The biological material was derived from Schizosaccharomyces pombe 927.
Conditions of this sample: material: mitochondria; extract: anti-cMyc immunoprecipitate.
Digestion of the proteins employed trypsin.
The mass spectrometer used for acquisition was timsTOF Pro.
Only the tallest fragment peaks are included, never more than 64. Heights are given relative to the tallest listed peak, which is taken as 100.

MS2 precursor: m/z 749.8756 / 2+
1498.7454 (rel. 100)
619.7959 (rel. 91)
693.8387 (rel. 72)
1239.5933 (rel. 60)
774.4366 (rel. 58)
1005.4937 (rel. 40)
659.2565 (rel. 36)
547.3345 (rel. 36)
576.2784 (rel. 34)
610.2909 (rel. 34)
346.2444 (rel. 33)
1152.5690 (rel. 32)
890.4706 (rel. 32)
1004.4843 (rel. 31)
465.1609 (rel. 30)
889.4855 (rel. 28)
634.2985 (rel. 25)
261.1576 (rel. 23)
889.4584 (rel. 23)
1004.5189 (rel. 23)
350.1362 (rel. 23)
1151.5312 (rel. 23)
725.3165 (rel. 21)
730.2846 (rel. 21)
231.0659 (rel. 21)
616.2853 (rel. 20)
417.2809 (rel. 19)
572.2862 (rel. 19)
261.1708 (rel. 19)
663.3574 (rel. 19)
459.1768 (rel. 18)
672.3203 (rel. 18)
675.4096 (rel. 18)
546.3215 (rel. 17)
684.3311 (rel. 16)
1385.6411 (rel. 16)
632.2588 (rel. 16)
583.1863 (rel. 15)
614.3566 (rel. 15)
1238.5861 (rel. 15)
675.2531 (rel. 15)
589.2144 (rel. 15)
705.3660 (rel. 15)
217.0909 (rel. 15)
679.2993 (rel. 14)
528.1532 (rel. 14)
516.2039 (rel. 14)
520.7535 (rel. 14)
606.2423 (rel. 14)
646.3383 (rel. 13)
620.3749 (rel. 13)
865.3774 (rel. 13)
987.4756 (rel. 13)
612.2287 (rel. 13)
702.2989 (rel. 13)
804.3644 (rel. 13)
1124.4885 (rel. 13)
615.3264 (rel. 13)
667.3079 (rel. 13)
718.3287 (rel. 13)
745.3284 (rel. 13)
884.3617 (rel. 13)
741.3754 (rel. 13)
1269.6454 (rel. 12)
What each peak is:
- y3 +AKK, 346.2444
- y4 +A, 417.2809
- y5 +E, 546.3215
- y7 +LD, 774.4366
- y8 +D, 889.4584
- y9 +D, 1004.4843
- y10++ +F, 576.2784
- y11 +S, 1238.5861
- y11++, 619.7959
- y12 +F, 1385.6411
- b2 +IF, 261.1576
- b5 +SFD, 610.2909
- b6 +D, 725.3165
- y9-NH3, 987.4756
- y12-H2O++, 684.3311
- prec, 1498.7454
- int(SFD), 350.1362
- int(SFDD), 465.1609
Rank 1: IFSFDDLDEAAKK, confident, 99%
Modifications: none | Calculated mass: 1497.7351 Da | Precursor error: +1.0 ppm | Backbone bonds with an ion: 9 of 12 | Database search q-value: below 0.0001 | Neutral mass: 1497.737 Da